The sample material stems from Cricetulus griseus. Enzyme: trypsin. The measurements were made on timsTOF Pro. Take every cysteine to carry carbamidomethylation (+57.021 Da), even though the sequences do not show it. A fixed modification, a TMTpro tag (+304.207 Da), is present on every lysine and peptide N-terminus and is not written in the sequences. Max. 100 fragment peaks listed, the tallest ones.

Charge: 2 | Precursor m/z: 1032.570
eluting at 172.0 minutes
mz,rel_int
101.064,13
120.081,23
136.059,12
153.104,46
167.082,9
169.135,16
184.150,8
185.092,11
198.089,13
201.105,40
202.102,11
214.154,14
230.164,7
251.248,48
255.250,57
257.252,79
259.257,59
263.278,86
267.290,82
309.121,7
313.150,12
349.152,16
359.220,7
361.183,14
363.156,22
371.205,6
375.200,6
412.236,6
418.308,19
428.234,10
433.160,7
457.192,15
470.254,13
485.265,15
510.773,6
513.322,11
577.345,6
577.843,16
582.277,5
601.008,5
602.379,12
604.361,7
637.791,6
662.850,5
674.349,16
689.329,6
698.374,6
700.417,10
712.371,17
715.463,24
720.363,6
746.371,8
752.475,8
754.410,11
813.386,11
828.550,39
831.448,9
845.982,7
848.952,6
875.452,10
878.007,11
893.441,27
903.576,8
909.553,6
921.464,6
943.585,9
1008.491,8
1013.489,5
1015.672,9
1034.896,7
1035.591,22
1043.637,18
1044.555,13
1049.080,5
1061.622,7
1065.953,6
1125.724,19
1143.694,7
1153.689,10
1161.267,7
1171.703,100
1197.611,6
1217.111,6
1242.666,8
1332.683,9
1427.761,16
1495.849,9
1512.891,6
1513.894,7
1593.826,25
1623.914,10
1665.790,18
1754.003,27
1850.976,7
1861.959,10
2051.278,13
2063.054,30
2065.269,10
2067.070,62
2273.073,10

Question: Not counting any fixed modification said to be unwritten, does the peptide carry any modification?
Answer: No modifications to list.

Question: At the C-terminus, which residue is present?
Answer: It is tyrosine (Y).

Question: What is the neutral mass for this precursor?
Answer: The calculation (m/z − 1.00728) × 2 returns 2063.125 Da.

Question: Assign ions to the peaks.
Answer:
y7	893.441
b3 +IPS	602.379
b4 +L	715.463
b5 +L	828.550
b7 +NT	1043.637
b8 +Q	1171.703
b11 +PML	1512.891
b13 +QL	1754.003
b8-H2O	1153.689
b11-NH3	1495.849
b12-NH3	1623.914
a8	1143.694
b11 iso1	1513.894

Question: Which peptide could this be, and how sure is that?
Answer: {"IPSLLNTQPMLQLEY": "99%"}